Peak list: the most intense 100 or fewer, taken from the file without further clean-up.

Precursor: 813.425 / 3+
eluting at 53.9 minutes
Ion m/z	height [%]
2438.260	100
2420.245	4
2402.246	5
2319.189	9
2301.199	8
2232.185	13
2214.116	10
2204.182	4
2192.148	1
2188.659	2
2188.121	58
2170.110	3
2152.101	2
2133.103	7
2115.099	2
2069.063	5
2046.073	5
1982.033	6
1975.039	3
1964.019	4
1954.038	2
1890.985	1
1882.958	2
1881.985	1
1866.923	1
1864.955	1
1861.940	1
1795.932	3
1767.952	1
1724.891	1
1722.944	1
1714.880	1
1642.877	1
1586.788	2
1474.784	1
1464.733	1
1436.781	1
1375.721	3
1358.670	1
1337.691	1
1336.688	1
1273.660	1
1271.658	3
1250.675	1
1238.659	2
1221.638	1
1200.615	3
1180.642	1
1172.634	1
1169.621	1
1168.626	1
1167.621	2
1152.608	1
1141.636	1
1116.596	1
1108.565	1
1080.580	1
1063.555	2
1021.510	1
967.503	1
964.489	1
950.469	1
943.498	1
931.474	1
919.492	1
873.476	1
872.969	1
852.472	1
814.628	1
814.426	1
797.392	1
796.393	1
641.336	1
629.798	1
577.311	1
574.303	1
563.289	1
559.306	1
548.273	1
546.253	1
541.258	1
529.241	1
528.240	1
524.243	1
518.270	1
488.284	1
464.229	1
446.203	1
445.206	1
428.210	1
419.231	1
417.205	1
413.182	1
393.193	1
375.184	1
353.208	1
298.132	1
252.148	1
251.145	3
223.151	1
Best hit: HLPAEFTPAVHASLDKFLASVST
Assignment confidence: 0.99
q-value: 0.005
Protein: Hemoglobin subunit alpha (HBA1, P69905)
Location: 113-135
Precursor neutral mass: 2437.253 Da
Ion assignments: a2 223.15 | b2 251.15 | b2+i 252.15 | y4-H2O 375.18 | y4 393.19 | FTPA internal 417.21 | b4 419.23 | PAEF internal 445.21 | PAEF internal+i 446.20 | y5 464.23 | PAEFT internal 546.25 | b5 548.27 | y6-H2O 559.31 | PAVHAS internal 563.29 | y6 577.31 | b7 796.39 | b7+i 797.39 | y8 852.47 | b17^2 931.47 | y9-NH3 950.47 | b9 964.49 | y9 967.50 | b10 1063.56 | y10 1080.58 | b21^2 1116.60 | y11 1167.62 | y11+i 1168.63 | b11 1200.62 | y12-NH3 1221.64 | y12 1238.66 | b12 1271.66 | b13 1358.67 | y13 1375.72 | y14 1474.78 | b15 1586.79 | y16 1642.88 | b16 1714.88 | b17 1861.94 | y18 1890.99 | b18 1975.04 | b19 2046.07 | b20-H2O 2115.10 | b20 2133.10 | y21-H2O 2170.11 | y21 2188.12 | a21 2204.18 | b21 2232.19 | y22 2301.20 | b22 2319.19 | parent 2438.26

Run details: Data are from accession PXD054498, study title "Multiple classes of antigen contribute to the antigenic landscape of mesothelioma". The sample is from Homo sapiens. Sample conditions: material: pleural effusion cells; clinical group: epithelioid malignant pleural mesothelioma; extract: HLA class I peptides (W6/32 immunoprecipitation). Proteolytic digestion was not part of the sample preparation. Spectra were acquired on Bruker Daltonics timsTOF series.